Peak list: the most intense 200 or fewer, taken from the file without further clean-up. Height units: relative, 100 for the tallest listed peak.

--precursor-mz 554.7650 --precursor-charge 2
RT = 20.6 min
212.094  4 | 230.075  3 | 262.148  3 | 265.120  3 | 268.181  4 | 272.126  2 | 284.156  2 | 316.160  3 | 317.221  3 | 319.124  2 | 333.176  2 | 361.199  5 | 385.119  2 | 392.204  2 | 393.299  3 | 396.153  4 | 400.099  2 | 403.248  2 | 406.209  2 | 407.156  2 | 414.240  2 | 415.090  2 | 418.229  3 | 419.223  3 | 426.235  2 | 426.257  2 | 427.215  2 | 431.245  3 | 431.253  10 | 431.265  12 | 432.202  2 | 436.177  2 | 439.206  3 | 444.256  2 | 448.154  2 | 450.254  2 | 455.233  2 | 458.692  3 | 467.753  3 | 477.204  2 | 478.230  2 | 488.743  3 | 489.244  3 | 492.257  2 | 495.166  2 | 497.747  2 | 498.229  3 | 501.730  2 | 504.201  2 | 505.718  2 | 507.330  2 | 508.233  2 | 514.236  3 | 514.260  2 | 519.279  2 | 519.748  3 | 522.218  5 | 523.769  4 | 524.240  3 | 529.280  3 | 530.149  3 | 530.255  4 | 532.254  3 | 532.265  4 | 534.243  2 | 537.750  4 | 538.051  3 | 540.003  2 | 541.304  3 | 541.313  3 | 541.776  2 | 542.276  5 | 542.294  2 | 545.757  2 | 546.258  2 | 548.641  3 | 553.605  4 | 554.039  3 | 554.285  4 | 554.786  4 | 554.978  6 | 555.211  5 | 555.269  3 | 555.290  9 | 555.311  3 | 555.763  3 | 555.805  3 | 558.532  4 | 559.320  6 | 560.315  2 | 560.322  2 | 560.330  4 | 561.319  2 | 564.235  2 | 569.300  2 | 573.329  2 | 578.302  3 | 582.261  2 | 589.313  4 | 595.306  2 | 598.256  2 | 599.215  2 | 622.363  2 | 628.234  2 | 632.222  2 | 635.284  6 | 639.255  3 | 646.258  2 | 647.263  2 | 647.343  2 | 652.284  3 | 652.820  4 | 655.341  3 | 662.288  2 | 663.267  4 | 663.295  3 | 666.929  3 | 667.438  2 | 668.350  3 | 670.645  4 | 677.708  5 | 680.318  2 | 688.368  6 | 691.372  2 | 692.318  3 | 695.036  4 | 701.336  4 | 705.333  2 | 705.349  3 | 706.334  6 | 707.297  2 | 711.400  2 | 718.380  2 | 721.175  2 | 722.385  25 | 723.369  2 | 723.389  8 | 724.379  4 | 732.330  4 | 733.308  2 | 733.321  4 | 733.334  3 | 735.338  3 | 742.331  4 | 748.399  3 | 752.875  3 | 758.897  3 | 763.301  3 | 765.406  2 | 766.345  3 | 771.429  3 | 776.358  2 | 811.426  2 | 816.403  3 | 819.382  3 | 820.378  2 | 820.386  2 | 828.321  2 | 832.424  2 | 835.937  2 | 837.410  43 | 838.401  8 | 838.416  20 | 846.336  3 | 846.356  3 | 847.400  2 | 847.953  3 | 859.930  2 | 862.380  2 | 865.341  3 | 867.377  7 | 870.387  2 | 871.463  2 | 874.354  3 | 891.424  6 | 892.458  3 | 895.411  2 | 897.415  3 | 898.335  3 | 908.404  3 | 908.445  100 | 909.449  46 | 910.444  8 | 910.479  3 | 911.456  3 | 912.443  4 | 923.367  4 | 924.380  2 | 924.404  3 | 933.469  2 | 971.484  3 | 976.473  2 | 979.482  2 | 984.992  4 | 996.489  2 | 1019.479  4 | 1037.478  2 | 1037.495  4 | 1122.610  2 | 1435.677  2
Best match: AEADYQNAVK
Est. probability: 99%
PTMs: none | Chemical formula: C47H73N13O18 | Calculated monoisotopic mass: 1107.5197 Da | Mass error: -3.8 ppm | Cleavages seen: 7 of 9 | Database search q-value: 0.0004 | Organism: Candidatus Lokiarchaeum | Neutral mass: 1107.515 Da
Peak annotations: 272.126 is b3+; 317.221 is y3+; 407.156 is int(DYQ); 414.240 is y4-NH3+; 431.265 is y4+; 542.294 is y5-NH3+; 545.757 is precursor-H2O++; 546.258 is precursor-H2O++ isotope; 559.320 is y5+; 560.322 is y5+ isotope; 705.349 is y6-NH3+; 722.385 is y6+; 723.389 is y6+ isotope; 837.410 is y7+; 838.416 is y7+ isotope; 846.336 is b8-NH3+; 891.424 is y8-NH3+; 908.445 is y8+; 909.449 is y8+ isotope; 910.444 is y8+ 2nd isotope; 911.456 is y8+ 3rd isotope; 1019.479 is y9-H2O+; 1037.495 is y9+

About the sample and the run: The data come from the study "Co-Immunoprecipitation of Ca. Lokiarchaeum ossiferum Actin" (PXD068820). Sample origin: Candidatus Lokiarchaeum ossiferum. Experimental condition: material: formaldehyde-crosslinked cell lysate; treatment: anti-Lokiactin antibody pull-down; extract: immunoprecipitation, on-bead digest. Proteolysis was carried out with trypsin. Spectra were acquired on timsTOF HT.